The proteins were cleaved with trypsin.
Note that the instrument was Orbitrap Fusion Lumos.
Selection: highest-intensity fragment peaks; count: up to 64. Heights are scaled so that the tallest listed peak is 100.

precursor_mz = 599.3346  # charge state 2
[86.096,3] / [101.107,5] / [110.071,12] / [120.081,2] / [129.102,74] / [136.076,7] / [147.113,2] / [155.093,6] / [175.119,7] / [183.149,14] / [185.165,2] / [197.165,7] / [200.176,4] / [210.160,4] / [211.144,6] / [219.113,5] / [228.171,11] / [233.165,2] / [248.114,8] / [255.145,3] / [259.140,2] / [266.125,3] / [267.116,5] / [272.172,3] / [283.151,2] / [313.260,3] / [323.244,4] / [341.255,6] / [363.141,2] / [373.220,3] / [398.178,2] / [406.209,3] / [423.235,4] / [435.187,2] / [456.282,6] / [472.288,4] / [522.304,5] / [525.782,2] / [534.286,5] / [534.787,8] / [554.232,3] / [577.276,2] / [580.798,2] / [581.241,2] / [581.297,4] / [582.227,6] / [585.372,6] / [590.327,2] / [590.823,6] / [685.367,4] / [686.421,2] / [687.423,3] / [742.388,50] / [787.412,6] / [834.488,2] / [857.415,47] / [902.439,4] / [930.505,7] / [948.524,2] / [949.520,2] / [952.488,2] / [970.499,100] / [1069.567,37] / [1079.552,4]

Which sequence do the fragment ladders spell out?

A neutral mass of 1196.655 Da follows from the precursor at m/z 599.3346 with charge 2+.

y series | from C-terminus | start H2O + H+ (19.018):
y1 175.119: +156.101 = R
y3 423.235: +248.116 = a mass that would fit F + T
y4 522.304: +99.069 = V
y5 685.367: +163.063 = Y
y6 742.388: +57.021 = G
y7 857.415: +115.027 = D
y8 970.499: +113.084 = L/I
y9 1069.567: +99.068 = V
Remaining mass between the last y ion and MH+: 128.09 = K

b ions read from the N-terminal end; the starting point is a proton (1.007):
b2 228.171: +227.164 = a mass that would fit K + V
b3 341.255: +113.084 = L/I
b4 456.282: +115.027 = D

These singly charged ions give only part of the sequence: KVLDGYV[248.116 Da]R. L = Leu or Ile.

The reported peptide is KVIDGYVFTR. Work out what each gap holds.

248.116 Da is FT, whose residues add up to 248.116.
Whole peptide: calculated 1196.655 Da, measured 1196.655.

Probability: 99%
Peak labels:
mz,ion
86.096,immonium L/I
101.107,a1
120.081,immonium F
136.076,immonium Y
175.119,y1
200.176,a2
210.160,b2-H2O
211.144,b2-NH3
228.171,b2
259.140,y2-NH3
313.260,a3
323.244,b3-H2O
341.255,b3
406.209,y3-NH3
423.235,y3
435.187,internal-DGYV
456.282,b4
522.304,y4
590.327,parent-H2O^2
590.823,parent-NH3^2
685.367,y5
742.388,y6
857.415,y7
952.488,y8-H2O
970.499,y8
1069.567,y9